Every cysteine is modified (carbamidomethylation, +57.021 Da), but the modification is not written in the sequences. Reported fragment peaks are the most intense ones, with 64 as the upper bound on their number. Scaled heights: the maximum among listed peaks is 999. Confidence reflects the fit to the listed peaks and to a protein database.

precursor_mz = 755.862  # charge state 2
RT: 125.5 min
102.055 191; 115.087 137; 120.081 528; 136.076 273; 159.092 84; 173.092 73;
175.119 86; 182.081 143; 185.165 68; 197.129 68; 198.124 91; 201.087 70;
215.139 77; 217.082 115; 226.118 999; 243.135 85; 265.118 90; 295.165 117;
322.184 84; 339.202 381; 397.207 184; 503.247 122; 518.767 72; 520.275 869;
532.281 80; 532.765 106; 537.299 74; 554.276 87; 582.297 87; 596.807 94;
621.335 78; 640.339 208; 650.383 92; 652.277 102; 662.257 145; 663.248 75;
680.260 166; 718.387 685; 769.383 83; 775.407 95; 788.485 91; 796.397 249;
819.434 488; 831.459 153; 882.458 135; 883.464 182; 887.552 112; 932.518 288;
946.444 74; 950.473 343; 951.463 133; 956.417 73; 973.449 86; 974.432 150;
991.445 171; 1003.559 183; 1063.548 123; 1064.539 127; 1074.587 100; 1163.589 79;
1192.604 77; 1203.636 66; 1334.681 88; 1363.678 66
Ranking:
#1 EYSNWPTIPQLY	0.75
Explained peaks:
102.055 191 (a1); 115.087 137 (?); 120.081 528 (?); 136.076 273 (imm Y); 159.092 84 (imm W); 173.092 73 (?);
175.119 86 (?); 182.081 143 (y1); 185.165 68 (?); 197.129 68 (?); 198.124 91 (?); 201.087 70 (?);
215.139 77 (?); 217.082 115 (?); 226.118 999 (?); 243.135 85 (?); 265.118 90 (a2); 295.165 117 (y2);
322.184 84 (?); 339.202 381 (internal IPQ); 397.207 184 (?); 503.247 122 (y4-NH3); 518.767 72 (?); 520.275 869 (y4);
532.281 80 (?); 532.765 106 (?); 537.299 74 (internal PTIPQ); 554.276 87 (?); 582.297 87 (?); 596.807 94 (?);
621.335 78 (?); 640.339 208 (?); 650.383 92 (internal PTIPQL); 652.277 102 (?); 662.257 145 (b5-H2O); 663.248 75 (b5-NH3);
680.260 166 (b5); 718.387 685 (?); 769.383 83 (?); 775.407 95 (?); 788.485 91 (?); 796.397 249 (?);
819.434 488 (?); 831.459 153 (y7); 882.458 135 (?); 883.464 182 (?); 887.552 112 (?); 932.518 288 (?);
946.444 74 (?); 950.473 343 (?); 951.463 133 (?); 956.417 73 (?); 973.449 86 (b8-H2O); 974.432 150 (b8-NH3);
991.445 171 (b8); 1003.559 183 (?); 1063.548 123 (?); 1064.539 127 (?); 1074.587 100 (?); 1163.589 79 (?);
1192.604 77 (?); 1203.636 66 (?); 1334.681 88 (?); 1363.678 66 (y11-H2O)

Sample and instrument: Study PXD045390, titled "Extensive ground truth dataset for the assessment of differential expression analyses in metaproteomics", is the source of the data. Protease for the digest: trypsin. Fragmentation by HCD; spectra measured on Orbitrap Exploris 480.